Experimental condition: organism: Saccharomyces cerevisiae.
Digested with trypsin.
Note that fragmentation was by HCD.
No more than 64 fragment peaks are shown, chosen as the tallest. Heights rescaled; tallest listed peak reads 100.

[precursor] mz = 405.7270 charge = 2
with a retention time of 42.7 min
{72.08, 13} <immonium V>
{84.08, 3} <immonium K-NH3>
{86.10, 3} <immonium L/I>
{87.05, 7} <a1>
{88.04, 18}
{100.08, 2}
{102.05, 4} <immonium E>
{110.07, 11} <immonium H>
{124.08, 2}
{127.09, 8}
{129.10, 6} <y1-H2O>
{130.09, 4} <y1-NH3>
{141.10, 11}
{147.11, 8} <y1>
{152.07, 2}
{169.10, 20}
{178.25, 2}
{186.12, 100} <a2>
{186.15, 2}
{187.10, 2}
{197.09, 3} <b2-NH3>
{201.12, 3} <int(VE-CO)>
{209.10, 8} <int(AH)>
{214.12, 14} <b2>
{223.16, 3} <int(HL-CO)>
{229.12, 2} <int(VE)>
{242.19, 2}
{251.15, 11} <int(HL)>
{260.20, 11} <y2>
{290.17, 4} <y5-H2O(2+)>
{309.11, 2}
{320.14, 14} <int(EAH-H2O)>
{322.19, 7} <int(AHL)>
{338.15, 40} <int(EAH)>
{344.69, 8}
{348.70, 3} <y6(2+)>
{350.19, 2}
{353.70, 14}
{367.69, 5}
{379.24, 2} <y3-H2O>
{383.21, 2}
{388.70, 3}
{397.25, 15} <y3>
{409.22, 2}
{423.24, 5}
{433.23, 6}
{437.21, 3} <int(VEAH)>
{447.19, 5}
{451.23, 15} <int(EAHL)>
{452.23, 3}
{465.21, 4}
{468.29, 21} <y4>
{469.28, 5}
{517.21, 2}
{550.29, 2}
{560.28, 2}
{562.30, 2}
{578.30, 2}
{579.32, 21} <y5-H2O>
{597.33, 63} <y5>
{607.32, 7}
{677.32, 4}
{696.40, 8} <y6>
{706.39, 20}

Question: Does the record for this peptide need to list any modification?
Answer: No reportable modification.

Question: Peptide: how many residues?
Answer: A total of 7 residues.

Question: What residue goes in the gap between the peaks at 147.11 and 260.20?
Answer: Delta = 113.09; match: leucine or isoleucine (L/I) (residue mass 113.08).

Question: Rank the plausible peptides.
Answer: NVEAHLK
How sure: 99%
Runners-up: none found

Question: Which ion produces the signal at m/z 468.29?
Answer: m/z 468.29 is due to y4, that is, the last 4 residues (AHLK), charge 1+.